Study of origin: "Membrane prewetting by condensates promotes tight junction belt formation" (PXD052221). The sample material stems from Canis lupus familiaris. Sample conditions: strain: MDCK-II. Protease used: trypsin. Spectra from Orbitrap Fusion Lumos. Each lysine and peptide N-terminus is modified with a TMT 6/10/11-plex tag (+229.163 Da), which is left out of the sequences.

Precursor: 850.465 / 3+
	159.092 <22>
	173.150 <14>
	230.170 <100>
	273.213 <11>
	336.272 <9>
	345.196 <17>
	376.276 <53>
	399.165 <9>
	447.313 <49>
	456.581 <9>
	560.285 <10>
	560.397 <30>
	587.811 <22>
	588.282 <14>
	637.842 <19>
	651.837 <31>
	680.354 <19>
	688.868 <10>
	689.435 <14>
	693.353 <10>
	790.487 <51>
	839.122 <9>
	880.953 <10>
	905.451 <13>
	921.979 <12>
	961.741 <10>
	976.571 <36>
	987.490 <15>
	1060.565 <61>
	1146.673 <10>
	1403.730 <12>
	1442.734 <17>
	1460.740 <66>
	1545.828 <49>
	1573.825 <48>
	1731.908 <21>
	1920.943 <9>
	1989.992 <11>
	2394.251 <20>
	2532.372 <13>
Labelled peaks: 376.276 is y(1), 447.313 is y(2), 560.397 is y(3), 689.435 is y(4), 790.487 is y(5), 976.571 is y(6), 1146.673 is y(8), 345.196 is b(1), 588.282 is b(3), 1060.565 is b(5), 587.811 is b(6)²⁺, 651.837 is b(7)²⁺, 1403.730 is b(8), 1460.740 is b(9), 1573.825 is b(10), 1989.992 is b(13), 693.353 is b(8)-H2O²⁺, 1442.734 is b(9)-H2O, 921.979 is b(12)-H2O²⁺, 560.285 is a(3), 1545.828 is a(10), 159.092 is immonium W, 230.170 is tag ion
Candidates, best first:
1. DNEKDNQTGLWTELAK (secure, 99%)
Modified residues: only the fixed ones
Matched intensity: 77%
Bond coverage: 13 of 15